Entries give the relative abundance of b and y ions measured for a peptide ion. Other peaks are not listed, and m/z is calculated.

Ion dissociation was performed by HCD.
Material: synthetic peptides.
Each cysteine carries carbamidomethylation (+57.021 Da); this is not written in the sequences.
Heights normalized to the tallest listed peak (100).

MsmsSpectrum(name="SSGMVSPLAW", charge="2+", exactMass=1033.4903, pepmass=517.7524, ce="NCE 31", peaks=[
    (175.071, 30, "b2"),
    (205.097, 100, "y1"),
    (232.093, 8, "b3"),
    (276.134, 49, "y2"),
    (363.133, 8, "b4"),
    (759.371, 36, "b8"),
    (830.408, 26, "b9"),
    (860.433, 12, "y8"),
    (947.466, 7, "y9")
])

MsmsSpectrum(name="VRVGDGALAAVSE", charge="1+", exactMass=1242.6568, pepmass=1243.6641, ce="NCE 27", peaks=[
    (256.177, 2, "b2"),
    (355.245, 3, "b3"),
    (527.294, 100, "b5"),
    (584.315, 3, "b6"),
    (655.352, 4, "b7"),
    (768.436, 4, "b8"),
    (839.473, 3, "b9"),
    (910.510, 3, "b10"),
    (1009.579, 2, "b11"),
    (1096.611, 6, "b12")
])

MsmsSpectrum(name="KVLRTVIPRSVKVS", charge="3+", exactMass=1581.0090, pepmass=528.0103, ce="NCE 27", peaks=[
    (106.050, 10, "y1"),
    (205.118, 17, "y2"),
    (349.240, 3, "b6++"),
    (386.737, 3, "y7++"),
    (405.782, 6, "b7++"),
    (532.359, 2, "b9++"),
    (625.409, 7, "b11++"),
    (677.930, 5, "y12++"),
    (689.456, 100, "b12++"),
    (727.464, 8, "y13++"),
    (738.990, 23, "b13++"),
    (772.468, 5, "y7")
])

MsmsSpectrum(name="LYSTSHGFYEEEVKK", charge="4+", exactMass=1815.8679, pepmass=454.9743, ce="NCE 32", peaks=[
    (147.113, 77, "y1"),
    (275.208, 61, "y2"),
    (277.155, 24, "b2"),
    (374.276, 59, "y3"),
    (381.206, 18, "y6++"),
    (503.319, 43, "y4"),
    (514.247, 40, "y13+++"),
    (564.782, 18, "y9++"),
    (632.361, 91, "y5"),
    (633.312, 65, "y10++"),
    (676.828, 53, "y11++"),
    (727.352, 51, "y12++"),
    (761.404, 62, "y6"),
    (770.868, 100, "y13++"),
    (924.467, 35, "y7"),
    (1071.536, 18, "y8"),
    (1128.557, 37, "y9")
])

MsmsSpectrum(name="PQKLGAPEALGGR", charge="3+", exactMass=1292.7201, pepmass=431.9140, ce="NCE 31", peaks=[
    (175.119, 14, "y1"),
    (201.627, 4, "y4++"),
    (226.119, 32, "b2"),
    (232.140, 4, "y2"),
    (289.162, 67, "y3"),
    (298.182, 5, "b6++"),
    (346.708, 10, "b7++"),
    (350.193, 64, "y7++"),
    (354.214, 14, "b3"),
    (402.246, 54, "y4"),
    (411.229, 17, "b8++"),
    (446.748, 10, "b9++"),
    (467.298, 7, "b4"),
    (473.283, 100, "y5"),
    (524.319, 4, "b5"),
    (534.812, 6, "y11++"),
    (595.356, 29, "b6"),
    (602.326, 52, "y6"),
    (699.378, 27, "y7"),
    (827.437, 8, "y9"),
    (892.489, 6, "b9"),
    (940.521, 7, "y10")
])

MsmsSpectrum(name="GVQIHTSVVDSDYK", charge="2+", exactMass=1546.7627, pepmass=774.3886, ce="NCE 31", peaks=[
    (147.113, 35, "y1"),
    (157.097, 23, "b2"),
    (285.156, 100, "b3"),
    (310.176, 85, "y2"),
    (398.240, 8, "b4"),
    (425.203, 10, "y3"),
    (512.235, 37, "y4"),
    (535.299, 21, "b5"),
    (575.772, 22, "y10++"),
    (627.262, 20, "y5"),
    (632.314, 5, "y11++"),
    (636.346, 15, "b6"),
    (696.344, 5, "y12++"),
    (723.378, 4, "b7"),
    (726.330, 20, "y6"),
    (822.447, 8, "b8"),
    (825.399, 8, "y7"),
    (912.431, 33, "y8"),
    (921.515, 10, "b9"),
    (1013.479, 50, "y9"),
    (1036.542, 8, "b10"),
    (1150.537, 52, "y10"),
    (1238.601, 19, "b12"),
    (1263.622, 14, "y11"),
    (1401.664, 4, "b13")
])

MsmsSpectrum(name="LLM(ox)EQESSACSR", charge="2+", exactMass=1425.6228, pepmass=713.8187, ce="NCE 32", peaks=[
    (175.119, 8, "y1"),
    (227.175, 28, "b2"),
    (262.151, 13, "y2"),
    (374.211, 23, "b3"),
    (422.182, 20, "y3"),
    (462.696, 2, "y8++"),
    (493.219, 20, "y4"),
    (503.253, 8, "b4"),
    (580.251, 35, "y5"),
    (600.735, 28, "y10++"),
    (631.312, 4, "b5"),
    (657.277, 9, "y11++"),
    (667.283, 92, "y6"),
    (760.355, 5, "b6"),
    (796.325, 95, "y7"),
    (924.384, 80, "y8"),
    (1053.427, 100, "y9"),
    (1200.462, 36, "y10"),
    (1313.546, 2, "y11")
])

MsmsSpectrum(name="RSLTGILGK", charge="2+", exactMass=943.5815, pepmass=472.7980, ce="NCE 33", peaks=[
    (147.113, 33, "y1"),
    (204.134, 100, "y2"),
    (229.640, 1, "b4++"),
    (244.140, 1, "b2"),
    (244.166, 1, "y5++"),
    (258.150, 1, "b5++"),
    (314.692, 2, "b6++"),
    (317.218, 33, "y3"),
    (357.224, 2, "b3"),
    (371.235, 1, "b7++"),
    (399.745, 1, "b8++"),
    (458.272, 3, "b4"),
    (487.324, 2, "y5"),
    (515.294, 39, "b5"),
    (588.372, 1, "y6"),
    (628.378, 65, "b6"),
    (701.456, 1, "y7"),
    (741.462, 30, "b7"),
    (788.488, 1, "y8"),
    (798.483, 17, "b8")
])

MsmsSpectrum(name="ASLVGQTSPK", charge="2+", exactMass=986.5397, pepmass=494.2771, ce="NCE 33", peaks=[
    (147.113, 4, "y1"),
    (159.076, 11, "b2"),
    (244.166, 35, "y2"),
    (272.160, 12, "b3"),
    (280.656, 1, "y5++"),
    (309.166, 1, "y6++"),
    (331.198, 15, "y3"),
    (358.701, 3, "y7++"),
    (371.229, 2, "b4"),
    (415.243, 2, "y8++"),
    (432.245, 10, "y4"),
    (458.759, 1, "y9++"),
    (560.304, 5, "y5"),
    (617.325, 100, "y6"),
    (657.357, 1, "b7"),
    (716.394, 60, "y7"),
    (829.478, 12, "y8"),
    (916.510, 3, "y9")
])

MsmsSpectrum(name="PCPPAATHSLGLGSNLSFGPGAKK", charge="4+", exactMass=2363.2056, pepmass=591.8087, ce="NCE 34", peaks=[
    (147.113, 27, "y1"),
    (250.663, 4, "y5++"),
    (258.091, 100, "b2"),
    (275.208, 11, "y2"),
    (279.174, 4, "y6++"),
    (352.708, 12, "y7++"),
    (388.212, 4, "y12+++"),
    (396.224, 6, "y8++"),
    (460.208, 7, "b9++"),
    (500.319, 33, "y5"),
    (516.750, 4, "b10++"),
    (545.261, 33, "b11++"),
    (557.341, 68, "y6"),
    (581.814, 4, "y12++"),
    (594.270, 10, "b6"),
    (601.803, 14, "b12++"),
    (630.314, 24, "b13++"),
    (638.346, 5, "y20+++"),
    (638.356, 5, "y13++"),
    (666.867, 6, "y14++"),
    (670.697, 9, "y21+++"),
    (673.830, 13, "b14++"),
    (703.048, 19, "y22+++"),
    (704.409, 60, "y7"),
    (723.409, 6, "y15++"),
    (730.851, 41, "b15++"),
    (756.392, 6, "y23+++"),
    (766.925, 6, "y16++"),
    (787.393, 5, "b16++"),
    (791.441, 75, "y8"),
    (904.525, 6, "y9"),
    (1005.542, 6, "y21++"),
    (1162.621, 5, "y12")
])